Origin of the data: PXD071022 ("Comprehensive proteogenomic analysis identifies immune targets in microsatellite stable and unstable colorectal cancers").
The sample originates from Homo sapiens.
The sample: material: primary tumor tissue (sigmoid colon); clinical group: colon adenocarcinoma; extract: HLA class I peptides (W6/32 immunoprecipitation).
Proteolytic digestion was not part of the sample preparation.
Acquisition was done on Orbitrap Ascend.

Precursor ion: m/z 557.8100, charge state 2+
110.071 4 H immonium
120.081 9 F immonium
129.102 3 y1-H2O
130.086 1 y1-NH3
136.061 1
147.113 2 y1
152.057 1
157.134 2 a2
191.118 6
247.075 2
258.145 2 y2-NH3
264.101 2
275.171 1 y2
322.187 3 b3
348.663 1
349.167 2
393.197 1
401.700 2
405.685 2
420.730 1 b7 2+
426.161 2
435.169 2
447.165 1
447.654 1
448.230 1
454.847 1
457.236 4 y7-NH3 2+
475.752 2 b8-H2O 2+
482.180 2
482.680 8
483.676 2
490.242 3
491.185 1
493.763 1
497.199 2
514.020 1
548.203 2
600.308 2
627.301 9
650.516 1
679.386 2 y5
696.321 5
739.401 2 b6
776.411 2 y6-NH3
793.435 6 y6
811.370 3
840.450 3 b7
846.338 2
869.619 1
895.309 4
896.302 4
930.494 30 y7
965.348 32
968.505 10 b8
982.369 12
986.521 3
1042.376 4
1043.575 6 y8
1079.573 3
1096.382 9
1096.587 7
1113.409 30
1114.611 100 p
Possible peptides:
1) ALHNRFTQK, 99%
Mods: none; Formula: C49H79N17O13; Calculated mass: 1113.6043 Da; Bond coverage: 7 of 8; From protein: Immunoglobulin heavy constant gamma 3 (IGHG3, P01860); Residues: 361-369; Precursor neutral mass: 1113.605 Da